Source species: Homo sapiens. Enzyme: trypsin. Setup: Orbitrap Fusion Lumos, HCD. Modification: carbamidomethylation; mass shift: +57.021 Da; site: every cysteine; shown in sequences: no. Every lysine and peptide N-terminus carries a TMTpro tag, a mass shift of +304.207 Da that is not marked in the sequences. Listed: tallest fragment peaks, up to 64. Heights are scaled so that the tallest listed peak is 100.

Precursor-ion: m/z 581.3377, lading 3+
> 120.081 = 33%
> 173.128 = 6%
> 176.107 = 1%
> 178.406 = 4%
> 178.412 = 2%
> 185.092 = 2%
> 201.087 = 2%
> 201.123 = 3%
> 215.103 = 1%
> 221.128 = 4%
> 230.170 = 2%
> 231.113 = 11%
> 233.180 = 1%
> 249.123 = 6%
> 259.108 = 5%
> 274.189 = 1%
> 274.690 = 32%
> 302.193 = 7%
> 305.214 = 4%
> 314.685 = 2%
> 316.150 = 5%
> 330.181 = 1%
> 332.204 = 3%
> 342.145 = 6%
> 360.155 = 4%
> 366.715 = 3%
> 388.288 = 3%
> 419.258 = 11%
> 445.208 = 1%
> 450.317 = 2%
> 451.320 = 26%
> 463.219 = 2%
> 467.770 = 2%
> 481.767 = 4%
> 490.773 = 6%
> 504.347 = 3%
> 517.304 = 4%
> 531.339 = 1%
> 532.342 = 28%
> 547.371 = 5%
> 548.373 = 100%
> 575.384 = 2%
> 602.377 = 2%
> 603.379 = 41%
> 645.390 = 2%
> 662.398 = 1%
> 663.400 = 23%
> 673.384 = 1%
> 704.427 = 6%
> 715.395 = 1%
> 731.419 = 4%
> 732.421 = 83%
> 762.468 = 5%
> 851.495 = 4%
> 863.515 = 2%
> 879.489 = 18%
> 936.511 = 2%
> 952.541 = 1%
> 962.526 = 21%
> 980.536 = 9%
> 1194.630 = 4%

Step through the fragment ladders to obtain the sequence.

The precursor sits at m/z 581.3377 with charge 3+, so the neutral mass is 1740.991 Da.

Stepping through the y ions from the C-terminus, beginning from water plus a proton (19.018):
y1 451.320: +432.302 = K(+304.21)
y2 548.373: +97.053 = P
y3 663.400: +115.027 = D
y4 762.468: +99.068 = V
y5 863.515: +101.047 = T
MH+ exceeds the last y ion by 878.48, corresponding to a gap (residues unknown)

b ladder as read from the N-terminus, with a proton (1.007) as the base:
b1 419.258: +418.251 = N with the terminal +304.21
b2 532.342: +113.084 = L/I
b3 603.379: +71.037 = A
b4 732.421: +129.042 = E
b5 879.489: +147.068 = F
b6 980.536: +101.047 = T
b8 1194.630: +214.094 = a mass that would fit D + V
End of the b ladder to MH+ - H2O: 529.36 = a mass that would fit K(+304.21) + P

Peptide match NLAEFTVDPK; calc. mass 1740.991 Da. Telling L from I takes more than these masses.

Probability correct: 99%
Identified fragments: y2 (548.37); b4 (732.42); b3 (603.38); F immonium (120.08); y2++ (274.69); b2 (532.34); y1 (451.32); y3 (663.40); b6-H2O (962.53); b5 (879.49); FT-H2O internal (231.11); b1 (419.26); b6 (980.54); TV-CO internal (173.13); FT internal (249.12); a4 (704.43); TVD internal (316.15); y4 (762.47); b8 (1194.63); a5 (851.50); cleaved tag (305.21); FT-CO internal (221.13); a2 (504.35); y3++ (332.20); TV internal (201.12); y3-H2O (645.39); a3 (575.38); AE internal (201.09); y5 (863.52); FTVD internal (463.22); a6 (952.54); b4-NH3 (715.40); VD internal (215.10)